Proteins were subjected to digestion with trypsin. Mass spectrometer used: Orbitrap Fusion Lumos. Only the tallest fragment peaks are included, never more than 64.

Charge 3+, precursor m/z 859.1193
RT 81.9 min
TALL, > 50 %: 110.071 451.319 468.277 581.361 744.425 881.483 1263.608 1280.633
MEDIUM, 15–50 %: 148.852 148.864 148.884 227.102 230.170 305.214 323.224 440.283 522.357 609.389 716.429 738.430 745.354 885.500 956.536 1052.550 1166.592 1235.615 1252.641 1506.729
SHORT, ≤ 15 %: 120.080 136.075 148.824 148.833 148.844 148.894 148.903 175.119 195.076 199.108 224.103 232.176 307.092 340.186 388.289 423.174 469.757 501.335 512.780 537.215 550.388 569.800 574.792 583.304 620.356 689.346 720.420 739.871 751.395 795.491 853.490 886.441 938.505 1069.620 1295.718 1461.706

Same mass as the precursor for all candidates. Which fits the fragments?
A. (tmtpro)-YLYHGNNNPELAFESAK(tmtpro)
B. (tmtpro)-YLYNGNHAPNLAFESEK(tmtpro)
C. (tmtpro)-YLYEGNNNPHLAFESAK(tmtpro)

Choice A, (tmtpro)-YLYHGNNNPELAFESAK(tmtpro).

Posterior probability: 0.99
Peak annotations: 110.071 Imm-H, 120.080 Imm-F, 136.075 Imm-Y, 199.108 internal PE-CO, 227.102 internal PE, 305.214 intact tag, 340.186 internal PEL, 423.174 internal HGNN, 440.283 a1, 451.319 y1, 468.277 b1, 469.757 b5++, 522.357 y2, 574.792 b7-H2O++, 581.361 b2, 609.389 y3, 689.346 b9++, 716.429 a3, 720.420 y4-H2O, 738.430 y4, 744.425 b3, 745.354 b10-NH3++, 853.490 a4, 881.483 b4, 885.500 y5, 938.505 b5, 956.536 y6, 1052.550 b6, 1069.620 y7, 1166.592 b7, 1252.641 a8, 1263.608 b8-NH3, 1280.633 b8, 1295.718 y9, 1506.729 b10